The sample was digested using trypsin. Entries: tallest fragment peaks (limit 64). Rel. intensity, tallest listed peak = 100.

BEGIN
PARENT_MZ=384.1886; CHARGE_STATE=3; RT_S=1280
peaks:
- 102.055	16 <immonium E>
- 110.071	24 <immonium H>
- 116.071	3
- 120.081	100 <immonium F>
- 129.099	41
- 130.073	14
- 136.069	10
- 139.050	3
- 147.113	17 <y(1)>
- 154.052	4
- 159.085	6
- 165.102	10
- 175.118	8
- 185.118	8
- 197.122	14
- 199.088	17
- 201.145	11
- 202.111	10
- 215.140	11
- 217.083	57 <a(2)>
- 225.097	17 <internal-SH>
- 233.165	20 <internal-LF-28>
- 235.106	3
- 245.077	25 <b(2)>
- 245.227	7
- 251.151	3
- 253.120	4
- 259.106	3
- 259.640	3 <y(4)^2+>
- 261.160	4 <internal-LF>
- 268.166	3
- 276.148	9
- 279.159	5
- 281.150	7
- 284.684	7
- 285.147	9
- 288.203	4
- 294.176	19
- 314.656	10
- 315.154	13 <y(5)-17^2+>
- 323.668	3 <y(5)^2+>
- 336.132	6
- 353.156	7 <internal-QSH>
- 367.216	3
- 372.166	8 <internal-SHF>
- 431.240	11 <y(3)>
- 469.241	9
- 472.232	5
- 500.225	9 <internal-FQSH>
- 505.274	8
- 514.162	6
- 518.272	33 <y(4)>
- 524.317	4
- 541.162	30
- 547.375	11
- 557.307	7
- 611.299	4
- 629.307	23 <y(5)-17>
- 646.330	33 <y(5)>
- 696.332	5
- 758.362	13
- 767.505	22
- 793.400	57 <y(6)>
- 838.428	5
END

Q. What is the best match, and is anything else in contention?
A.
1) DELFQSHFK: 99%

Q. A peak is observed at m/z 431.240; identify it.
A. The identity of the m/z 431.240 peak is y(3): the last 3 residues (HFK), charge 1+.

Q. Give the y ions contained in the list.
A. y1, y3, y4, y5 and y6.

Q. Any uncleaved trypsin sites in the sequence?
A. No site was missed.